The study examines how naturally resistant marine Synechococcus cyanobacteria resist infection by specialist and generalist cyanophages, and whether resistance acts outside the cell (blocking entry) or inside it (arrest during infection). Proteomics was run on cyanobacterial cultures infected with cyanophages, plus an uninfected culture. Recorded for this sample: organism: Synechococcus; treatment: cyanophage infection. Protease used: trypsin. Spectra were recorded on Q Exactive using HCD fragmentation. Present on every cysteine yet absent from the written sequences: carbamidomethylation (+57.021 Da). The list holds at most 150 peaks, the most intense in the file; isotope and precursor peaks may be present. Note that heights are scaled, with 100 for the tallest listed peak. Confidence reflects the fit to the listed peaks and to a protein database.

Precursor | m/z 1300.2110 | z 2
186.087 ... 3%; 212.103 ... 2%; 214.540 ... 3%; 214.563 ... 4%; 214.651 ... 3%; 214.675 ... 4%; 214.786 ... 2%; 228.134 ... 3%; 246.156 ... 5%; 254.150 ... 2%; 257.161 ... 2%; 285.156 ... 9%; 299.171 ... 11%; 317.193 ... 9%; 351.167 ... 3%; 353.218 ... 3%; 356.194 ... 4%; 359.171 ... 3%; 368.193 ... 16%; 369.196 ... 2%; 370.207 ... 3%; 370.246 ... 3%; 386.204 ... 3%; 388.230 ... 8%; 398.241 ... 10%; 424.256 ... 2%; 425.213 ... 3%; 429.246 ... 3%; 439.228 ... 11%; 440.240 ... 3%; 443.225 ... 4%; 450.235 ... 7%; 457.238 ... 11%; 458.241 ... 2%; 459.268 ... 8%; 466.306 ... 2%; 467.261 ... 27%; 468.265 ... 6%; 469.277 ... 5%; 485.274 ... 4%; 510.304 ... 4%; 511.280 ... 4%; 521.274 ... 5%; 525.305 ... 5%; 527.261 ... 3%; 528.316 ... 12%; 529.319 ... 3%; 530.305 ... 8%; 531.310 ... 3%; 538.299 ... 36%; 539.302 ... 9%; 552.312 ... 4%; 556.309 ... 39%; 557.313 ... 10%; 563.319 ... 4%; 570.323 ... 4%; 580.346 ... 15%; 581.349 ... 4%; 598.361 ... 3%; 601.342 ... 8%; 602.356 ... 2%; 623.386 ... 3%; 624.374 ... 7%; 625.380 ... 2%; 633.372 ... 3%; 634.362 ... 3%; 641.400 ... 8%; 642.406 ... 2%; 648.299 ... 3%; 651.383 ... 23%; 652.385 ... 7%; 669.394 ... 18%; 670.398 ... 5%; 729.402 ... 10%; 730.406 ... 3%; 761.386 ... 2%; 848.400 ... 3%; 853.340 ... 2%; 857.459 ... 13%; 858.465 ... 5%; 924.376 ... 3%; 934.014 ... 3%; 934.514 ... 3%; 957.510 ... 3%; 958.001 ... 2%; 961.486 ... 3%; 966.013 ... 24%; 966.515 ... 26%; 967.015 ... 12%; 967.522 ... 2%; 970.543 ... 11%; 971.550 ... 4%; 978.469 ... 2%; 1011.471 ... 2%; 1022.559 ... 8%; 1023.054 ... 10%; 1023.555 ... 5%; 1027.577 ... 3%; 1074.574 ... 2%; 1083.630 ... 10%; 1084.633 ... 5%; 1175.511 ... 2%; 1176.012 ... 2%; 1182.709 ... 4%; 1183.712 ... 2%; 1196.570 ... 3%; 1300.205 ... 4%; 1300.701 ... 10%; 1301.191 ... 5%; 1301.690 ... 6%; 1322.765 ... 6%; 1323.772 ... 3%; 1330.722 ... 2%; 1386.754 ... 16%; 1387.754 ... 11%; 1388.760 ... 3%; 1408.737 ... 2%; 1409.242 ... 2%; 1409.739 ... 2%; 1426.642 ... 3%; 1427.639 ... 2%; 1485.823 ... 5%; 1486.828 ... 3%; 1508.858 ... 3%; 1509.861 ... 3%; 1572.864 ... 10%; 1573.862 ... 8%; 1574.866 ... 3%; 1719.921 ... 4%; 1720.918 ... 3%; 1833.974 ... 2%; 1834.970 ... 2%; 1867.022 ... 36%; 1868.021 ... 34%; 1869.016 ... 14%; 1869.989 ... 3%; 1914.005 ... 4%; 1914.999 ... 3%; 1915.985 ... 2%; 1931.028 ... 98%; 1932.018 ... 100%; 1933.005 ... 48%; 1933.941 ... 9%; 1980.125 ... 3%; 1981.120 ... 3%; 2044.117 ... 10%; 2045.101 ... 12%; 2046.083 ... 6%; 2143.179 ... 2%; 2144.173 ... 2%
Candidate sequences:
* ASIGGAVIPNFSVGM[Oxidation]VLLQQAAAAAAR: confident
PTMs: oxidation on M15
Calculated mass: 2598.3952 Da
Backbone bonds with an ion: 19 of 26
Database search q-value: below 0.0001
Measured neutral mass: 2598.407 Da
Residues the ladder does not order: A1-G5, G14-V16, A26-R27
Assignments: 246.156 (y(2)), 317.193 (y(3)), 388.230 (y(4)), 459.268 (y(5)), 530.305 (y(6)), 601.342 (y(7)), 729.402 (y(8)), 857.459 (y(9)), 970.543 (y(10)), 1083.630 (y(11)), 1386.754 (y(14)), 1485.823 (y(15)), 1572.864 (y(16)), 1719.921 (y(17)), 1833.974 (y(18)), 1931.028 (y(19)), 966.013 (y(19) 2+), 2044.117 (y(20)), 1022.559 (y(20) 2+), 2143.179 (y(21)), 386.204 (b(5)), 457.238 (b(6)), 556.309 (b(7)), 669.394 (b(8)), 1508.858 (y(16)-CH4SO), 1867.022 (y(19)-CH4SO), 1914.005 (y(19)-NH3), 934.014 (y(19)-CH4SO 2+), 254.150 (b(3)-H2O), 368.193 (b(5)-H2O), 439.228 (b(6)-H2O), 538.299 (b(7)-H2O), 651.383 (b(8)-H2O), 429.246 (a(6)), 528.316 (a(7)), 641.400 (a(8)), 1300.205 (parent 2+), 186.087 (int GGA), 212.103 (int PN), 228.134 (int IGG), 285.156 (int GGAV), 299.171 (int IGGA), 359.171 (int PNF), 370.207 (int LQQ), 424.256 (int VIPN), 369.196 (b(5)-H2O 13C), 458.241 (b(6) 13C), 529.319 (a(7) 13C), 531.310 (y(6) 13C), 539.302 (b(7)-H2O 13C), 557.313 (b(7) 13C), 642.406 (a(8) 13C), 652.385 (b(8)-H2O 13C), 670.398 (b(8) 13C), 730.406 (y(8) 13C), 858.465 (y(9) 13C), 934.514 (y(19)-CH4SO 2+ 13C), 966.515 (y(19) 2+ 13C), 967.015 (y(19) 2+ 13C2), 967.522 (y(19) 2+ 13C3), 971.550 (y(10) 13C), 1023.054 (y(20) 2+ 13C), 1023.555 (y(20) 2+ 13C2), 1084.633 (y(11) 13C), 1300.701 (parent 2+ 13C), 1301.191 (parent 2+ 13C2), 1301.690 (parent 2+ 13C3), 1387.754 (y(14) 13C), 1388.760 (y(14) 13C2), 1486.828 (y(15) 13C), 1509.861 (y(16)-CH4SO 13C), 1573.862 (y(16) 13C), 1574.866 (y(16) 13C2), 1720.918 (y(17) 13C), 1834.970 (y(18) 13C), 1868.021 (y(19)-CH4SO 13C), 1869.016 (y(19)-CH4SO 13C2), 1914.999 (y(19)-NH3 13C), 1932.018 (y(19) 13C), 2144.173 (y(21) 13C)